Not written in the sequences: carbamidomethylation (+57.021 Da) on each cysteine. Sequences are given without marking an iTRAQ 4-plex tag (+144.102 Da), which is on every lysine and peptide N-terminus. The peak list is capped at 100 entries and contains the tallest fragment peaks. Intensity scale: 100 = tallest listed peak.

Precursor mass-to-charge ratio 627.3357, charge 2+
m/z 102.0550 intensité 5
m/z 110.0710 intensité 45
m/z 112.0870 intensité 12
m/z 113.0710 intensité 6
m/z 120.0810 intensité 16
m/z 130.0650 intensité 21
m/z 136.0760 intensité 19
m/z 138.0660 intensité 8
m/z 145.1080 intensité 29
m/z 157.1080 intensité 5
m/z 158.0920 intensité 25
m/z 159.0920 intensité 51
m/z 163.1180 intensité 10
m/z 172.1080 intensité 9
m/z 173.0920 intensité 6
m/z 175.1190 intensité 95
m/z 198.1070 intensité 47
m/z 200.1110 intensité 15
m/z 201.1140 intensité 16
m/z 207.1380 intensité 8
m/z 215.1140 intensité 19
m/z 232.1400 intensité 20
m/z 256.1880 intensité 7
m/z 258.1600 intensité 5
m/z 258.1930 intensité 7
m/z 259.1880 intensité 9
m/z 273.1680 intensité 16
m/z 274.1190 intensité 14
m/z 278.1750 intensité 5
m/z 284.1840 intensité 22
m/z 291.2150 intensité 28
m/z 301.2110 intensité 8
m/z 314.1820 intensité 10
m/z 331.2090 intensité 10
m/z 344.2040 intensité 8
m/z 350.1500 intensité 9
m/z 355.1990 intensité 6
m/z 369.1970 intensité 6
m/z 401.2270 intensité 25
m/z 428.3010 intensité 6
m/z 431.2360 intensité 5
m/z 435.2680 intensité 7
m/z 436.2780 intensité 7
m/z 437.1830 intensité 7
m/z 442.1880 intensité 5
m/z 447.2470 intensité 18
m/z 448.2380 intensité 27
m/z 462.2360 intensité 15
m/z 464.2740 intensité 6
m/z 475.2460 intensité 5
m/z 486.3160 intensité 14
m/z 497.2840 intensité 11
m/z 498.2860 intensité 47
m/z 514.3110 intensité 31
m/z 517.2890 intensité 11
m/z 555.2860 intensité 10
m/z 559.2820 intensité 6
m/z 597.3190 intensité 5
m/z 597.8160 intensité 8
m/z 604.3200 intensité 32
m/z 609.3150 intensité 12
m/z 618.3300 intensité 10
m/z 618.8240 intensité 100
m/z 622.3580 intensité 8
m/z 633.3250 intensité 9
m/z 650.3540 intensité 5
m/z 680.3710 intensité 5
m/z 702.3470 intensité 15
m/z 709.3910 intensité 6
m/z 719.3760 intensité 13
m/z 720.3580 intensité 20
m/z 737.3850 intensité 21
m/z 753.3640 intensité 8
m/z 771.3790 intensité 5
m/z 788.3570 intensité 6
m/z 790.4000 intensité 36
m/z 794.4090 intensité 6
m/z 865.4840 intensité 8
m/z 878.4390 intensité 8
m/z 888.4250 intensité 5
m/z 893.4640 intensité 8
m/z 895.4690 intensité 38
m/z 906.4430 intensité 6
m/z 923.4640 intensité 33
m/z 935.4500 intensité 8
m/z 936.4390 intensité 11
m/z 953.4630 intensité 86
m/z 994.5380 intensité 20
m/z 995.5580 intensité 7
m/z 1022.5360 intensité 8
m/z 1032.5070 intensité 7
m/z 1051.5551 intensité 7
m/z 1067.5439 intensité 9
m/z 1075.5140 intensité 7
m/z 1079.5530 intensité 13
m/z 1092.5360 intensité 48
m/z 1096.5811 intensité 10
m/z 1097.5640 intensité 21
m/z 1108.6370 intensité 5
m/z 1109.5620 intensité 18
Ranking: {"RYWSWVGR": "99%"}
Modified residues: only the fixed ones | Formula: C57[13C]3H84N17[15N]O12 | Theoretical neutral mass: 1252.6587 Da | Backbone bonds with an ion: 7 of 7 | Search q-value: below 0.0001 | Organism: Mus musculus
Peak annotations: imm R-17 = 112.0870; imm Y = 136.0760; cleaved tag = 145.1080; y1-18 = 157.1080; y1-17 = 158.0920; imm W = 159.0920; y1 = 175.1190; y2-17 = 215.1140; y2 = 232.1400; int WS = 274.1190; b1 = 301.2110; y3-17 = 314.1820; y3 = 331.2090; int YW = 350.1500; b4^2 = 369.1970; a2 = 436.2780; int YWS = 437.1830; b2-17 = 447.2470; b5^2 = 462.2360; b2 = 464.2740; y4 = 517.2890; y5 = 604.3200; precursor-18^2 = 618.3300; precursor-17^2 = 618.8240; a3 = 622.3580; b3-17 = 633.3250; b3 = 650.3540; a4 = 709.3910; b4-18 = 719.3760; b4-17 = 720.3580; b4 = 737.3850; y6 = 790.4000; a5 = 895.4690; b5-17 = 906.4430; b5 = 923.4640; y7-18 = 935.4500; y7-17 = 936.4390; y7 = 953.4630; a6 = 994.5380; b6 = 1022.5360; a7 = 1051.5551; b7 = 1079.5530

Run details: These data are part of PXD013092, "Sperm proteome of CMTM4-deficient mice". Sampled organism(s): Mus musculus. Recorded for this sample: material: sperm; itraq mix: Cmtm4 knockout and wild type. Enzyme used for proteolysis: trypsin. These spectra were measured on Q Exactive.